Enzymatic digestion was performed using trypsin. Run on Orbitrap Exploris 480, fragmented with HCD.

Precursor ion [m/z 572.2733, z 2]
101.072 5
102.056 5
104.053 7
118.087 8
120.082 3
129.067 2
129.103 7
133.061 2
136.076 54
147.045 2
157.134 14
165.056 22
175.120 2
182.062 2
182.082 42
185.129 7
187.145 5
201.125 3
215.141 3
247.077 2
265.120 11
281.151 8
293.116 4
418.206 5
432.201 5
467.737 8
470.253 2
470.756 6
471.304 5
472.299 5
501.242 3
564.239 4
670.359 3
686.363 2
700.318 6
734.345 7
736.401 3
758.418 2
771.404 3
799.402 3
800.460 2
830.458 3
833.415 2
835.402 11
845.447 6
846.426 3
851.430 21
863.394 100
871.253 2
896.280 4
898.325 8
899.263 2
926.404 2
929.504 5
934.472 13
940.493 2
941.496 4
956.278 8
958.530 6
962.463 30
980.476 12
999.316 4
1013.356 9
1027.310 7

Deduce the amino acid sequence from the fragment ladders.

The 2+ precursor at m/z 572.2733 corresponds to a neutral mass of 1142.532 Da.

Reading the y ions from the C-terminus, with water plus a proton (19.018) as the start:
y1 182.082: +163.064 = Y
y2 281.151: +99.069 = V
y(n) 736.401: +455.250 = an unassigned stretch
y(n) 851.430: +115.029 = D
y(n) 980.476: +129.046 = E
Beyond the last y ion, up to the whole peptide (MH+): 163.06 = Y

b ladder, read from the N-terminal end, beginning with a proton (1.007):
b2 293.116: +292.109 = perhaps E + Y (order unknown)
b4 564.239: +271.123 = perhaps D + R (order unknown)
b6 734.345: +170.106 = perhaps A + V, or G + L/I (order unknown)
b7 863.394: +129.049 = E
b8 962.463: +99.069 = V
From the final b ion to the whole peptide (MH+ minus water): 163.07 = Y

The complement of y 736.401 lies 156.09 from b 564.239: R

The steps fix YEDR<gap 170.106>EVY, where a mass stands for residues that they leave open.

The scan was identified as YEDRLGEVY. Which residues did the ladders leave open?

LG weighs 170.106, for the gap of 170.106.
Whole peptide: calculated 1142.524 Da, measured 1142.532.

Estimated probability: 99%
What each peak is: {"182.082": "y1+", "281.151": "y2+", "736.401": "y6+", "851.430": "y7+", "980.476": "y8+", "293.116": "b2+", "564.239": "b4+", "734.345": "b6+", "863.394": "b7+", "432.201": "b7++", "962.463": "b8+", "833.415": "y7-H2O+", "265.120": "a2+", "835.402": "a7+", "934.472": "a8+", "102.056": "immonium E", "136.076": "immonium Y"}